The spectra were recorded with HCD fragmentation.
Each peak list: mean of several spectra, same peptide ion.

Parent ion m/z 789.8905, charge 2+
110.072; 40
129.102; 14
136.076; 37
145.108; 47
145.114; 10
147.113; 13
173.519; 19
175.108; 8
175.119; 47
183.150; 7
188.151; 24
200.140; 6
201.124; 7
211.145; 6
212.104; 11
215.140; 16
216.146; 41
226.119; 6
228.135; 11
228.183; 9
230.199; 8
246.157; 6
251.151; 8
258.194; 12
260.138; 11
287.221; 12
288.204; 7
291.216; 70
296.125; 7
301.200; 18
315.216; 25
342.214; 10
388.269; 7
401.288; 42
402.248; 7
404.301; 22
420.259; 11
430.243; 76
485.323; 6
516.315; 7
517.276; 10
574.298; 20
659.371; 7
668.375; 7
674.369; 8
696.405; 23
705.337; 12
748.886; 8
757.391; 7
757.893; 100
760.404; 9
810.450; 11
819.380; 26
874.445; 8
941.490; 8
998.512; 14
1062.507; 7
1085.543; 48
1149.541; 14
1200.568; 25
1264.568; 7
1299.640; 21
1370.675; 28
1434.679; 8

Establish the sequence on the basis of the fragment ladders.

The precursor has m/z 789.8905 and charge 2+, which gives a neutral mass of 1577.766 Da.

Series: y; read from: C-terminus; start: water plus a proton (19.018):
y1 175.119: +156.101 = R
y2 288.204: +113.085 = L/I
y3 401.288: +113.084 = L/I
y4 516.315: +115.027 = D
y6 760.404: +244.089 = a gap, perhaps D + E, or M(+15.99) + P
y7 874.445: +114.041 = N
y9 1062.507: +188.062 = a gap, perhaps G + M, or S + T
y10 1149.541: +87.034 = S
y11 1264.568: +115.027 = D
Last y ion to whole peptide (MH+): 314.21 = a gap, perhaps A + V, or G + L/I, after taking off the terminal +144.10

The b series is read from the N-terminus and starts from a proton (1.007):
b1 216.146: +215.139 = A with the terminal +144.10
b2 315.216: +99.070 = V
b3 430.243: +115.027 = D
b4 517.276: +87.033 = S
b5 574.298: +57.022 = G
b6 705.337: +131.039 = M
b7 819.380: +114.043 = N

Combined: (itraq4)-AVDSGMN[244.089 Da]DLLR. These steps give only the mass of each gap. Any L could be I.

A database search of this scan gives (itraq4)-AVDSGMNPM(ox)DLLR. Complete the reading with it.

PM(ox) accounts for the 244.089 gap (calc. 244.088).
Its calculated mass is 1577.766 Da, and the precursor gives 1577.766.

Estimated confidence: very high
Assignments:
y1+: 175.119
y2+: 288.204
y3+: 401.288
y4+: 516.315
y6+: 760.404
y7+: 874.445
y9+: 1062.507
y10+: 1149.541
y11+: 1264.568
b1+: 216.146
b2+: 315.216
b3+: 430.243
b4+: 517.276
b5+: 574.298
b6+: 705.337
b7+: 819.380
y6-CH4SO+: 696.405
y7-CH4SO+: 810.450
y8-CH4SO+: 941.490
y9-CH4SO+: 998.512
y10-CH4SO+: 1085.543
y11-CH4SO+: 1200.568
y12-CH4SO+: 1299.640
a1+: 188.151
a2+: 287.221
a3+: 402.248
parent-CH4SO++: 757.893
intact tag: 145.108